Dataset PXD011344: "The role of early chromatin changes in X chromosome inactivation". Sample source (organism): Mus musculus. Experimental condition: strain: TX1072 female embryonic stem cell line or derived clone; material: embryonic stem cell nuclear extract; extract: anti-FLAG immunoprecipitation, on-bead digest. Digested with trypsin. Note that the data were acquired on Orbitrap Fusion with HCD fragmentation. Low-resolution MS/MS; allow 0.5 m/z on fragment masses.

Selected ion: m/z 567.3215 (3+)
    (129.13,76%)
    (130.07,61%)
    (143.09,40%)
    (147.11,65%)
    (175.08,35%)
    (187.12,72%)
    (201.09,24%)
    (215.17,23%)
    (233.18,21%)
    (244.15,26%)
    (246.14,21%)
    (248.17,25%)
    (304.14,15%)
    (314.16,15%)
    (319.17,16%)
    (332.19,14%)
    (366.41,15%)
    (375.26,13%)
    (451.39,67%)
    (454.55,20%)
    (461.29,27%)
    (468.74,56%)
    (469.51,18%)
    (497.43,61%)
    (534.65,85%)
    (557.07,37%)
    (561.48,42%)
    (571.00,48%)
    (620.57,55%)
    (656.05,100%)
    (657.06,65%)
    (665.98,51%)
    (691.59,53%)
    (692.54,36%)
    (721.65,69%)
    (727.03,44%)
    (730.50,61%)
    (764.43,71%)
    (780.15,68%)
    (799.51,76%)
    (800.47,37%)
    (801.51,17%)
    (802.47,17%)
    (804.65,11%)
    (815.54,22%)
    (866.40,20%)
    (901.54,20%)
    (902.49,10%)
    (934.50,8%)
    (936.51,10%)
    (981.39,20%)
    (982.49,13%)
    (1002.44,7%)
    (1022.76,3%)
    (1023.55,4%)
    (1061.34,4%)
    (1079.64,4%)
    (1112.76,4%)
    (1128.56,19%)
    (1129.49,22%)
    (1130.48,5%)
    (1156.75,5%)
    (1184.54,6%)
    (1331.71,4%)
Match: LRSLESLHGFVAAATK
Conf.: firm
Next best: none in contention
Modifications: none; Formula: C76H126N22O22; Calculated monoisotopic mass: 1698.9417 Da; Intensity explained: 47%; Cleavages seen: 9 of 15; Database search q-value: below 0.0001; Source protein: Plectin (Plec, Q9QXS1); Species: Mus musculus; Precursor neutral mass: 1698.943 Da; Order not shown by the fragments: L1-L7
Annotated peaks: 129.13 [y1-H2O]; 147.11 [y1]; 248.17 [y2]; 319.17 [y3]; 332.19 [b9+++]; 451.39 [y9++]; 461.29 [y5]; 468.74 [b8++]; 497.43 [b9++]; 561.48 [precursor-H2O+++]; 571.00 [b10++]; 620.57 [b11++]; 656.05 [b12++]; 691.59 [b13++]; 727.03 [b14++]; 764.43 [y8]; 799.51 [b7]; 800.47 [b7 13C]; 901.54 [y9]; 902.49 [y9 13C]; 936.51 [b8]